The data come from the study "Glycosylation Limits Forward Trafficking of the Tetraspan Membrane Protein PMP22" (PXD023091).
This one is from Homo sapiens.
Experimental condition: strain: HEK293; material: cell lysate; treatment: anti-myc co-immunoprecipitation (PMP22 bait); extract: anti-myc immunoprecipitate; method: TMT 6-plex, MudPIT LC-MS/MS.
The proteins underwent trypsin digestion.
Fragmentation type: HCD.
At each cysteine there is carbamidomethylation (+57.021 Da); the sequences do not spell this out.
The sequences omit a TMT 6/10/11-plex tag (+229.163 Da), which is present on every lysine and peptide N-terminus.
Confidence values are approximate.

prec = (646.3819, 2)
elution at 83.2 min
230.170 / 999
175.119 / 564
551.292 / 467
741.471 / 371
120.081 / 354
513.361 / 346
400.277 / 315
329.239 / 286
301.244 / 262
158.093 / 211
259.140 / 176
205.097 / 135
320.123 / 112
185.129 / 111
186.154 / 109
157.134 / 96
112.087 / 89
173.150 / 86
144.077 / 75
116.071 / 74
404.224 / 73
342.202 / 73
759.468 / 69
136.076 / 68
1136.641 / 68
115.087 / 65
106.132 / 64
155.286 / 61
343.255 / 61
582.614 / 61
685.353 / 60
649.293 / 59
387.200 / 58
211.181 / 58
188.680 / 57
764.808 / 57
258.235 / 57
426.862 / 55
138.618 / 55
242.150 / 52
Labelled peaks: y1 +R at 175.12, y4 +GAT at 404.22, y5 +F at 551.29, b1 +V at 329.24, b2 +A at 400.28, b3 +L at 513.36, b5 +LD at 741.47, y1-NH3 at 158.09, y2-NH3 at 259.14, y4-NH3 at 387.20, y6-NH3 at 649.29, a1 at 301.24, int. AL-CO at 157.13, int. AL at 185.13, int. FG at 205.10, int. DFG at 320.12, int. LLD at 342.20, imm. R-NH3 at 112.09, imm. F at 120.08, tag ion at 230.17
Proposed peptide: VALLDFGATR (confidence 99%)
Chemical formula: C56[13C]4H99N14[15N]O16
Calculated monoisotopic mass: 1290.7499 Da
Share of listed intensity explained: 80%
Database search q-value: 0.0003
Protein's organism: Homo sapiens
Stretches of unproven order: L4-D5, G7-T9